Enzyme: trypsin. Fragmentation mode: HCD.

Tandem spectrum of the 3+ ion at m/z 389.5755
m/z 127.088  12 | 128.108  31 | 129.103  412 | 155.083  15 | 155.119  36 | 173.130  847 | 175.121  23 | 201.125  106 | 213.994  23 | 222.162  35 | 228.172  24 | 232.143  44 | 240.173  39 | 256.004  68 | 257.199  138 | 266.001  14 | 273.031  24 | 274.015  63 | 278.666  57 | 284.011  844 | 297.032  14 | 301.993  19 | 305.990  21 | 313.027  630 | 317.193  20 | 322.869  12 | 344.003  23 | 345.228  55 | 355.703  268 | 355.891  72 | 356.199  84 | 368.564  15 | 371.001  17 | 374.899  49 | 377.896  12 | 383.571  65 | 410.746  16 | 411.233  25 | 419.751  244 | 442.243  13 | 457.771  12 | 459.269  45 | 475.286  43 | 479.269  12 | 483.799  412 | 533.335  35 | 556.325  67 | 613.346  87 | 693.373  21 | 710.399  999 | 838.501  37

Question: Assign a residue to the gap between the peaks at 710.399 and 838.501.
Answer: Between the peaks lies a gap of 128.102, matching lysine (K), for which the residue mass is 128.095.

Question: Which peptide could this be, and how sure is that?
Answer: TVKKPGPNLGR, probability 99%

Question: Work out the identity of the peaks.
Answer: {"175.121": "y1 +R", "232.143": "y2 +G", "345.228": "y3 +L", "459.269": "y4 +N", "556.325": "y5 +P", "278.666": "y5(2+)", "613.346": "y6 +G", "710.399": "y7 +P", "355.703": "y7(2+)", "838.501": "y8 +K", "419.751": "y8(2+)", "483.799": "y9(2+) +K", "322.869": "y9(3+)", "533.335": "y10(2+) +V", "355.891": "y10(3+)", "201.125": "b2 +TV", "442.243": "y4-NH3", "693.373": "y7-NH3", "411.233": "y8-NH3(2+)", "475.286": "y9-NH3(2+)", "173.130": "a2", "383.571": "p-H2O(3+)", "127.088": "PG-CO internal", "155.083": "PG internal", "228.172": "VK internal", "257.199": "KK internal"}